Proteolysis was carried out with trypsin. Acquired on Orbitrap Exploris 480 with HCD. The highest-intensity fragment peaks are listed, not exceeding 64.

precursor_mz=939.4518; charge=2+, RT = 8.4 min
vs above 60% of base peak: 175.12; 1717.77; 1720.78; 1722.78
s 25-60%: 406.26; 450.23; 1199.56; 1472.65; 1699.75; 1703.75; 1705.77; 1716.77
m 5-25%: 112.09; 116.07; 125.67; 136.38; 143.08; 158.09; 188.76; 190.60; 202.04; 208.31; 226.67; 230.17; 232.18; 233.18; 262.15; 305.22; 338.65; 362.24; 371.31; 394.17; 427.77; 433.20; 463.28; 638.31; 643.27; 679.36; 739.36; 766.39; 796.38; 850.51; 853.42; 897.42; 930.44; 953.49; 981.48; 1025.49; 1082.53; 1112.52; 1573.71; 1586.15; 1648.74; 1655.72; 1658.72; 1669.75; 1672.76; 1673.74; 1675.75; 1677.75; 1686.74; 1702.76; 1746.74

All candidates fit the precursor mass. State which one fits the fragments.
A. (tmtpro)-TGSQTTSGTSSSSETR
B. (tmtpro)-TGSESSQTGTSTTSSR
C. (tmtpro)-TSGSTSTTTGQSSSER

B, (tmtpro)-TGSESSQTGTSTTSSR. b and y ions matched in the spectrum: 4 for A, 18 for B and 3 for C.

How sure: 99%
Peaks accounted for:
175.12: y1
262.15: y2
450.23: y4
638.31: y6
739.36: y7
796.38: y8
897.42: y9
1025.49: y10
1112.52: y11
1199.56: y12
1472.65: y15
406.26: b1
463.28: b2
679.36: b4
766.39: b5
853.42: b6
981.48: b7
1082.53: b8
158.09: y1-17
433.20: y4-17
953.49: a7
930.44: precursor-18^2
112.09: imm(R-17)
305.22: cleaved tag